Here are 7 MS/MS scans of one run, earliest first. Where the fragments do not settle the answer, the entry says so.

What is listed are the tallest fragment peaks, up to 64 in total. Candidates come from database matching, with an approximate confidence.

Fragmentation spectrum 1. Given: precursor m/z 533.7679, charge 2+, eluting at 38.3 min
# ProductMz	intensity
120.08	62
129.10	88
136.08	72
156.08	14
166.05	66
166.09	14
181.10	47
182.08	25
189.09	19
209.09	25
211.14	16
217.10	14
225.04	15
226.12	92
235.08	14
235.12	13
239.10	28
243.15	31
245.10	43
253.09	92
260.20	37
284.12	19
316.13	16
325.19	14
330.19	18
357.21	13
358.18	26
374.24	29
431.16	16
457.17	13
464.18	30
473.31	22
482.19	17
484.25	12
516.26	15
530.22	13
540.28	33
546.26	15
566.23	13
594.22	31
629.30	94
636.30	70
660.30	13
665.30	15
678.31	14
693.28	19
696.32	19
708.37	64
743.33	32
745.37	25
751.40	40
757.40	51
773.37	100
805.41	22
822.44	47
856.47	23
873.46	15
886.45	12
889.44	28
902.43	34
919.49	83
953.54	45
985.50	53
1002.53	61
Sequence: M(ox)PADYVNKL (high)
Monoisotopic mass: 1065.5165 Da
Precursor mass error: +4.5 ppm
Bonds covered: 7 of 8
Protein match: Cullin-5 (CUL5, Q93034)
Residues whose order the peaks leave open: K8-L9
Matched peaks: 260.20 = y2; 374.24 = y3; 473.31 = y4; 751.40 = y6; 822.44 = y7; 919.49 = y8; 245.10 = b2; 316.13 = b3; 431.16 = b4; 594.22 = b5; 357.21 = y3-17; 805.41 = y7-17; 181.10 = b2-64; 530.22 = b5-64; 629.30 = b6-64; 743.33 = b7-64; 217.10 = a2; 566.23 = a5; 284.12 = internal-PAD; 546.26 = internal-PADYV; 660.30 = internal-PADYVN; 136.08 = imm Y

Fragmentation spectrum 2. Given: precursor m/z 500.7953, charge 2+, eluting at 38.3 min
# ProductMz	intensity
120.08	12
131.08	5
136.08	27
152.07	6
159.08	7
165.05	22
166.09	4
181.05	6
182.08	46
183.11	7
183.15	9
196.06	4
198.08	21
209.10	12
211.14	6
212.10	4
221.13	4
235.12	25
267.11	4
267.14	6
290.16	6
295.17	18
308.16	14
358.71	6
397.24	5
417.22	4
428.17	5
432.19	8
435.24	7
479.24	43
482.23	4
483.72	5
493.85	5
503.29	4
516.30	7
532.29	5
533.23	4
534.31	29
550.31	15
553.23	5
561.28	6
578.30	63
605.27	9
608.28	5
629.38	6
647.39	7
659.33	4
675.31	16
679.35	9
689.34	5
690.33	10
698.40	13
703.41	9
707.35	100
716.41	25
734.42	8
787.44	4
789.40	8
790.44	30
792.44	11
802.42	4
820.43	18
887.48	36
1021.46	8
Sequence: LPSSIQSRL (medium) or LPSSLQSRL (very low)
Mass alone cannot separate the I and L versions.
Matched peaks (first sequence): 503.29 = y4; 703.41 = y6; 790.44 = y7; 211.14 = b2; 183.15 = a2

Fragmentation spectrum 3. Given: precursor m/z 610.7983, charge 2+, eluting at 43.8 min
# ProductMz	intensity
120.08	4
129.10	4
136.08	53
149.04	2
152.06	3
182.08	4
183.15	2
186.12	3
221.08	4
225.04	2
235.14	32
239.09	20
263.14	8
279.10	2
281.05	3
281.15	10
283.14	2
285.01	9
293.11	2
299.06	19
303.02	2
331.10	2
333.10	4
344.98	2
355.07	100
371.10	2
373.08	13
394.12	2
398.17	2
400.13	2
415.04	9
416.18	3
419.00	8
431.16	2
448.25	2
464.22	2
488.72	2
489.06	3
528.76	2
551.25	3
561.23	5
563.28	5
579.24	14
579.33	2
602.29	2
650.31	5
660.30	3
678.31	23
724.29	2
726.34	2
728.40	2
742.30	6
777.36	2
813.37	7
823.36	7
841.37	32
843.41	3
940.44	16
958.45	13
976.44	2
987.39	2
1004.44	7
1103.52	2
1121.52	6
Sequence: VYDDGKYVYV (high)
Monoisotopic mass: 1219.5761 Da
Precursor mass error: +4.9 ppm
Bonds covered: 6 of 9
Protein match: Ribosomal protein S6 kinase alpha-3 (RPS6KA3, P51812)
Residues whose order the peaks leave open: G5-K6, Y9-V10
Matched peaks: 281.15 = y2; 728.40 = y6; 958.45 = y8; 1121.52 = y9; 263.14 = b2; 678.31 = b6; 841.37 = b7; 940.44 = b8; 660.30 = b6-18; 823.36 = b7-18; 235.14 = a2; 650.31 = a6; 813.37 = a7; 186.12 = internal-GK; 279.10 = internal-YD; 394.12 = internal-YDD; 416.18 = internal-DDGK; 448.25 = internal-GKYV; 464.22 = internal-DGKY; 136.08 = imm Y

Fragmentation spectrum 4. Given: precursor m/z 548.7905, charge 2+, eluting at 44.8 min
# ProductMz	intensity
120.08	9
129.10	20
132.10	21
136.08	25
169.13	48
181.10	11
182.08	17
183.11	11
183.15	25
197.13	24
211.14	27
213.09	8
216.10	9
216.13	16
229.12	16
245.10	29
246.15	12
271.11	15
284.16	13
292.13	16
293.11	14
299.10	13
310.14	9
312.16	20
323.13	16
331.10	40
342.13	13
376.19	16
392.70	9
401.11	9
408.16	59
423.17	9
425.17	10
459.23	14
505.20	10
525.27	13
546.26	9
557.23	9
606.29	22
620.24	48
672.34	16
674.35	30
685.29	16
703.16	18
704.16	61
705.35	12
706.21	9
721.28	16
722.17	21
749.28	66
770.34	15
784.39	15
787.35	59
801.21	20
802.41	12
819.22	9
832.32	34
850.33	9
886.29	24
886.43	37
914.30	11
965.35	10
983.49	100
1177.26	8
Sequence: IPVDFSKQY (high)
Monoisotopic mass: 1095.5601 Da
Precursor mass error: +5.8 ppm
Bonds covered: 7 of 8
Protein match: Transmembrane protein 19 (TMEM19, Q96HH6)
Residues whose order the peaks leave open: S6-K7
Matched peaks: 182.08 = y1; 310.14 = y2; 525.27 = y4; 672.34 = y5; 787.35 = y6; 886.43 = y7; 983.49 = y8; 211.14 = b2; 292.13 = y2-18; 293.11 = y2-17; 770.34 = y6-17; 183.15 = a2; 312.16 = internal-PVD; 459.23 = internal-PVDF; 546.26 = internal-PVDFS; 674.35 = internal-PVDFSK; 120.08 = imm F; 136.08 = imm Y
Further peaks fit a co-eluting peptide: M(ox)PYPDETNL/2 at m/z 548.24, with 132.10 = y1; 245.10 = b2; 246.15 = y2; 408.16 = b3; 620.24 = b5; 749.28 = b6; 850.33 = b7

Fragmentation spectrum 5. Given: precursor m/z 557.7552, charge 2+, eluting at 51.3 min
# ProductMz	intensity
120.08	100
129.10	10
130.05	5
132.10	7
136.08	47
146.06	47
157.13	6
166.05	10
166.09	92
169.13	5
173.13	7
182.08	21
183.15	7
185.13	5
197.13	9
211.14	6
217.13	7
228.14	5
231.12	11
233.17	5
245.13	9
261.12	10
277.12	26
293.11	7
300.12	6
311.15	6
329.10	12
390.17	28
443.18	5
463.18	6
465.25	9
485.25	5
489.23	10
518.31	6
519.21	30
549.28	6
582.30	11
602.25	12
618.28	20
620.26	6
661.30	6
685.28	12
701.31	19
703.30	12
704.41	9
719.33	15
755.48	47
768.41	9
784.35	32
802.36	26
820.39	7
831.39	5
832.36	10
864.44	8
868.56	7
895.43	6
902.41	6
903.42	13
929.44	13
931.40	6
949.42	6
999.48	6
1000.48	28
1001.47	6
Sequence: VPYEETTEF (high)
Monoisotopic mass: 1113.4866 Da
Precursor mass error: +8.3 ppm
Bonds covered: 6 of 8
Protein match: Protein N-lysine methyltransferase METTL21A (METTL21A, Q8WXB1)
Residues whose order the peaks leave open: V1-P2, Y3-E4
Matched peaks: 166.09 = y1; 197.13 = b2; 489.23 = b4; 618.28 = b5; 719.33 = b6; 820.39 = b7; 949.42 = b8; 277.12 = y2-18; 701.31 = b6-18; 802.36 = b7-18; 931.40 = b8-18; 169.13 = a2; 390.17 = internal-PYE; 519.21 = internal-PYEE; 620.26 = internal-PYEET; 136.08 = imm Y

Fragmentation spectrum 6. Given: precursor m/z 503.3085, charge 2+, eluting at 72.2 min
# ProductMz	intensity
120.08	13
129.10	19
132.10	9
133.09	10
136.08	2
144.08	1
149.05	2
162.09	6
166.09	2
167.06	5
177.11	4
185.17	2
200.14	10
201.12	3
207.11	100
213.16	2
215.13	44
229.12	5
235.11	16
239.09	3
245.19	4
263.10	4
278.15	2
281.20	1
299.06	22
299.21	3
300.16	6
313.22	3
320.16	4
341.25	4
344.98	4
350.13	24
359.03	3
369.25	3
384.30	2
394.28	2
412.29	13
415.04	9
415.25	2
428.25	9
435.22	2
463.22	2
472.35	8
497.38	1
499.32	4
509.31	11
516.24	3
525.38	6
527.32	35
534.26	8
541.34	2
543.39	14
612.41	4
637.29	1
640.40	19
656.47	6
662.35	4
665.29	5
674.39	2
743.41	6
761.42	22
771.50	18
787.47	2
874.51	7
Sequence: SFDLAKVLL (high)
Monoisotopic mass: 1004.5906 Da
Precursor mass error: +11.7 ppm
Bonds covered: 7 of 8
Protein match: Sister chromatid cohesion protein PDS5 homolog A (PDS5A, Q29RF7)
Residues whose order the peaks leave open: S1-F2
Matched peaks: 132.10 = y1; 245.19 = y2; 472.35 = y4; 543.39 = y5; 656.47 = y6; 771.50 = y7; 235.11 = b2; 350.13 = b3; 463.22 = b4; 534.26 = b5; 662.35 = b6; 761.42 = b7; 874.51 = b8; 516.24 = b5-18; 743.41 = b7-18; 207.11 = a2; 435.22 = a4; 185.17 = internal-VL-28; 200.14 = internal-AK; 201.12 = internal-DL-28; 213.16 = internal-VL; 229.12 = internal-DL; 263.10 = internal-FD; 299.21 = internal-AKV; 300.16 = internal-DLA; 313.22 = internal-LAK; 341.25 = internal-KVL; 412.29 = internal-LAKV; 428.25 = internal-DLAK

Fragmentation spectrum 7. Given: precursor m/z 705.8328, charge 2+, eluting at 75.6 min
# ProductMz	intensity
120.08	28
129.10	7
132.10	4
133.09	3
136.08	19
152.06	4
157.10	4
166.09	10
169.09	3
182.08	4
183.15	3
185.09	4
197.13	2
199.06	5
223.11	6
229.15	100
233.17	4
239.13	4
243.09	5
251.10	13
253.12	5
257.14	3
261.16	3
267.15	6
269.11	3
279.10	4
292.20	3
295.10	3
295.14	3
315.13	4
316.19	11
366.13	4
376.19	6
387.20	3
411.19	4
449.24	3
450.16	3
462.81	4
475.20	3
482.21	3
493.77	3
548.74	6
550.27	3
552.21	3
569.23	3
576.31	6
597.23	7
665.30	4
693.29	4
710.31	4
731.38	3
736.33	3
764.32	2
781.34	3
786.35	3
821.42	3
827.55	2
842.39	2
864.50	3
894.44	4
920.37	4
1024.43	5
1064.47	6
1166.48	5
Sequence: DYGNFLANEASPL (high)
Monoisotopic mass: 1409.6463 Da
Precursor mass error: +3.4 ppm
Bonds covered: 8 of 12
Protein match: V-type proton ATPase subunit d 1 (ATP6V0D1, P61421)
Residues whose order the peaks leave open: D1-Y2, G3-N4, A7-E9
Matched peaks: 132.10 = y1; 229.15 = y2; 316.19 = y3; 279.10 = b2; 450.16 = b4; 597.23 = b5; 710.31 = b6; 1024.43 = b9; 693.29 = b6-17; 764.32 = b7-17; 251.10 = a2; 569.23 = a5; 157.10 = internal-SP-28; 185.09 = internal-SP; 233.17 = internal-FL-28; 261.16 = internal-FL; 315.13 = internal-ANE; 482.21 = internal-YGNF; 120.08 = imm F; 136.08 = imm Y

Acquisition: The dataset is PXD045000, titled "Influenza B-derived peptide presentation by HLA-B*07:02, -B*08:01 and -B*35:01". Sample from Homo sapiens. Conditions of this sample: strain: C1R.B*35:01; material: B-lymphoblastoid cells; genotype: transfected with HLA-B*35:01; treatment: uninfected; extract: HLA class I peptides immunopurified with W6/32 antibody; fraction: pool 6. These peptides were analyzed without prior protease digestion. Mass spectrometer: Q Exactive.